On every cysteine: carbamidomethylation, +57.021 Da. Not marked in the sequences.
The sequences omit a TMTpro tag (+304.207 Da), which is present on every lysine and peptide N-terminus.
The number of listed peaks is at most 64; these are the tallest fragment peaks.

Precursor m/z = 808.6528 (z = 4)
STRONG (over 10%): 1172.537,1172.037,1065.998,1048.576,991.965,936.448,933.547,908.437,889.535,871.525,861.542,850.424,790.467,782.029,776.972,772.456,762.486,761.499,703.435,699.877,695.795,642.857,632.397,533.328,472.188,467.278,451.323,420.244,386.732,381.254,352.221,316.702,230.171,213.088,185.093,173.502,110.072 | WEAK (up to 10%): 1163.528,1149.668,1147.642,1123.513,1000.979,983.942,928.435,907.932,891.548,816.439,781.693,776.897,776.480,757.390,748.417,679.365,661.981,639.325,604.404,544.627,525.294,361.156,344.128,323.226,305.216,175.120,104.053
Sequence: DLVASVPDMQGDGEDNHVDGDKGPR - 99%
PTMs: only the fixed ones
Formula: C122[13C]14H217N35[15N]4O49S
Calculated monoisotopic mass: 3230.5759 Da
Matched intensity: 72%
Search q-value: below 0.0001
Protein's organism: Mus musculus
Fragment matches: y1 175.120; y4 761.499; y4++ 381.254; y6 933.547; y6++ 467.278; y7 1048.576; y8 1147.642; y9++ 642.857; y10++ 699.877; y11++ 757.390; y13++ 850.424; y14++ 907.932; y15++ 936.448; y17++ 1065.998; y18++ 1123.513; y19++ 1172.037; y19+++ 781.693; b1 420.244; b2 533.328; b3 632.397; b4 703.435; b5 790.467; b6 889.535; y16-NH3++ 991.965; y19-NH3++ 1163.528; b5-H2O 772.456; b6-H2O 871.525; a3 604.404; a6 861.542; internal PD-CO 185.093; internal PD 213.088; internal PDM 344.128; internal PDMQ 472.188; immonium M 104.053; immonium H 110.072; intact tag 305.216; y14++ 13C 908.437

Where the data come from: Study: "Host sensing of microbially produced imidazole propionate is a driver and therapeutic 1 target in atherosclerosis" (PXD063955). Organism(s): Mus musculus. For digestion, trypsin was used. The fragmentation method was HCD, and the measurements were made on Orbitrap Fusion.